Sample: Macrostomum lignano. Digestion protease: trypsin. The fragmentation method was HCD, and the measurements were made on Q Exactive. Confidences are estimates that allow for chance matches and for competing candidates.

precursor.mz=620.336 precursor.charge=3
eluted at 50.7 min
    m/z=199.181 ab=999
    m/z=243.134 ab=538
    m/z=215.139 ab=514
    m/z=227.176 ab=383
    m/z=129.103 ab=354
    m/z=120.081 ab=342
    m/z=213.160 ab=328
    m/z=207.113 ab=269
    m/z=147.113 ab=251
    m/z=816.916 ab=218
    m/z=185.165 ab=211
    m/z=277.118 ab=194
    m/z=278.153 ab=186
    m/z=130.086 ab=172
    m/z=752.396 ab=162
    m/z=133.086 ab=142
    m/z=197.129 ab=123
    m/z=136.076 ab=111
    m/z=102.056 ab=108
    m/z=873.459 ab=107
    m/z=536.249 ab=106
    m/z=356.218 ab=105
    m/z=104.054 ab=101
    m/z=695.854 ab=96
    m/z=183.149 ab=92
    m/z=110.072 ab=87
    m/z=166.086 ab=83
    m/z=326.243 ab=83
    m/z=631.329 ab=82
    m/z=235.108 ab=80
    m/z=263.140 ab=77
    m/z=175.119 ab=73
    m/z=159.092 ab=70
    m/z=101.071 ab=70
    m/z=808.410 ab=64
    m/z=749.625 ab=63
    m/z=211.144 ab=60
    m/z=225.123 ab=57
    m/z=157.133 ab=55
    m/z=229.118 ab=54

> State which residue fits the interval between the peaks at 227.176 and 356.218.
The interval measures 129.042 and matches glutamate (E), residue mass 129.043.

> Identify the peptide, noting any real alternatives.
1. ILELEEELRVVGSNMK (confidence 99%)

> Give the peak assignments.
imm. E at 102.056 | imm. M at 104.054 | y1-H2O at 129.103 | y1-NH3 at 130.086 | y1 at 147.113 | a2 at 199.181 | internal LE-CO at 215.139 | internal LE-H2O at 225.123 | b2 at 227.176 | internal LE at 243.134 | y2 at 278.153 | b3 at 356.218 | y5 at 536.249 | y11++ at 631.329 | y12++ at 695.854 | y13++ at 752.396 | y14-NH3++ at 808.410 | y14++ at 816.916 | y15++ at 873.459

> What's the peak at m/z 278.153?
m/z 278.153 corresponds to y2, i.e. the last 2 residues (MK), charge 1+.